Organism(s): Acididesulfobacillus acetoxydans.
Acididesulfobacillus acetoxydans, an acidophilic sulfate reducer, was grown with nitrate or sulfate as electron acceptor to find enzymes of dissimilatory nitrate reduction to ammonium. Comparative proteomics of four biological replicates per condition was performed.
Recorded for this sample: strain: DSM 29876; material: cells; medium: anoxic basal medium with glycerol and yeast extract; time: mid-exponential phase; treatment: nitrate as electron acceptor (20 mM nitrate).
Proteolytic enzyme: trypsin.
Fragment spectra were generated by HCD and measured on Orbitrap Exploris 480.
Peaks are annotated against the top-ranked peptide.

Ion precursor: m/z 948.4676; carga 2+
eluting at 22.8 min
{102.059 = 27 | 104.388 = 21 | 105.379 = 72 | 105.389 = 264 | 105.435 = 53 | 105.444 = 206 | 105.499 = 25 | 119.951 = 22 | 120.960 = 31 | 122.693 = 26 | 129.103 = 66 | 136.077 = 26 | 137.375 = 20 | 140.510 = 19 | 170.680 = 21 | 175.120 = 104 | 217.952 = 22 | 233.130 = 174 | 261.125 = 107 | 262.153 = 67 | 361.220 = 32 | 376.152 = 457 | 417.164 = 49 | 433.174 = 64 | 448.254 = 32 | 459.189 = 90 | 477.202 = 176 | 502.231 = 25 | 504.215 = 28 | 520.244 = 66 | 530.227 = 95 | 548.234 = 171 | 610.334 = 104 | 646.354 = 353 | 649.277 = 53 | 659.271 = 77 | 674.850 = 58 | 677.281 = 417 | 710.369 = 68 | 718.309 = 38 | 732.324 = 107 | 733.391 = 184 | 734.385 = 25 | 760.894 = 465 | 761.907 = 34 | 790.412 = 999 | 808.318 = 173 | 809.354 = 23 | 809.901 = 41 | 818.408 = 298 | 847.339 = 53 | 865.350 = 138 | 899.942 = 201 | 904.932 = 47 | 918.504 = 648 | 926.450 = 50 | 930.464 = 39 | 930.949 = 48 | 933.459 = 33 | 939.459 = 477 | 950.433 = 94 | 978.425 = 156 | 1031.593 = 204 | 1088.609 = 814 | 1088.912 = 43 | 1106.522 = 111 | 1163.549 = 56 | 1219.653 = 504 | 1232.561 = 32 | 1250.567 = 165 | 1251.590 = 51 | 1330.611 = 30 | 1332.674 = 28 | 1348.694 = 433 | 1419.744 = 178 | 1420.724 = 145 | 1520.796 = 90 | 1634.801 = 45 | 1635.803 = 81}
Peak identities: y1+ +R = 175.120; y2+ +S = 262.153; y3+ +V = 361.220; y4+ +S = 448.254; y6+ +PT = 646.354; y7+ +S = 733.391; y8+ +G = 790.412; y9+ +K = 918.504; y10+ +L = 1031.593; y11+ +G = 1088.609; y12+ +M = 1219.653; y12++ = 610.334; y13+ +E = 1348.694; y13++ = 674.850; y14+ +A = 1419.744; y14++ = 710.369; y15+ +T = 1520.796; y15++ = 760.894; y16+ +D = 1635.803; y16++ = 818.408; y17++ +Y = 899.942; b2+ +PY = 261.125; b3+ +D = 376.152; b4+ +T = 477.202; b5+ +A = 548.234; b6+ +E = 677.281; b7+ +M = 808.318; b8+ +G = 865.350; b9+ +L = 978.425; b10+ +K = 1106.522; b11+ +G = 1163.549; b12+ +S = 1250.567; b16+ = 1634.801; y16-NH3++ = 809.901; b4-H2O+ = 459.189; b5-H2O+ = 530.227; b6-H2O+ = 659.271; b8-H2O+ = 847.339; b12-H2O+ = 1232.561; b13-NH3+ = 1330.611; a2+ = 233.130; a5+ = 520.244; a9+ = 950.433; parent-H2O++ = 939.459; internal DTAE = 417.164; internal TAEM = 433.174; immonium Y = 136.077
Possible identities:
* PYDTAEMGLKGSPTSVSR	99%
Modified residues: none
Chemical formula: C80H130N22O29S
Mass error: +5.9 ppm
Intensity explained: 85%
Bonds covered: 16 of 17
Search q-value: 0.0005
Organism: Acididesulfobacillus acetoxydans
Precursor neutral mass: 1894.921 Da
Residues whose order the peaks leave open: P13-T14